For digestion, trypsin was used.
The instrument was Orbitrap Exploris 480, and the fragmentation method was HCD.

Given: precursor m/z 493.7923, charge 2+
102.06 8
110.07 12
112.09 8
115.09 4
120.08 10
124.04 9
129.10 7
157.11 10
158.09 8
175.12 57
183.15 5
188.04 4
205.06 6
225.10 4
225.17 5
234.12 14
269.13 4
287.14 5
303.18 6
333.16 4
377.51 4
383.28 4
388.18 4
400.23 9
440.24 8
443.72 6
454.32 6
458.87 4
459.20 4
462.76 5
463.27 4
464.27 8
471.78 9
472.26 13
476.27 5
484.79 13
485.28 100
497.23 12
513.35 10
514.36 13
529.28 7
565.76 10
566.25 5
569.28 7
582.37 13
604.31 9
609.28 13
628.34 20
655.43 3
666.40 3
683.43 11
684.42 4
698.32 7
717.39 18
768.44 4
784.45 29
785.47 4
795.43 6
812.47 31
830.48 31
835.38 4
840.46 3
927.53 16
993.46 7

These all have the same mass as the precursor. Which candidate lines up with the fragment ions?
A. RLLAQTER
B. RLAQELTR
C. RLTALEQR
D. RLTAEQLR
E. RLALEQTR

RLLAQTER, choice A.

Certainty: high
Peak annotations: y(1) 175.12, y(5) 604.31, y(6) 717.39, y(7) 830.48, b(3) 383.28, b(4) 454.32, b(5) 582.37, b(6) 683.43, b(7) 812.47, y(1)-H2O 157.11, y(1)-NH3 158.09, y(2)-NH3 287.14, y(3)-NH3 388.18, b(6)-NH3 666.40, b(7)-NH3 795.43, a(6) 655.43, p-H2O^2+ 484.79, p-NH3^2+ 485.28, Imm-E 102.06, Imm-R-NH3 112.09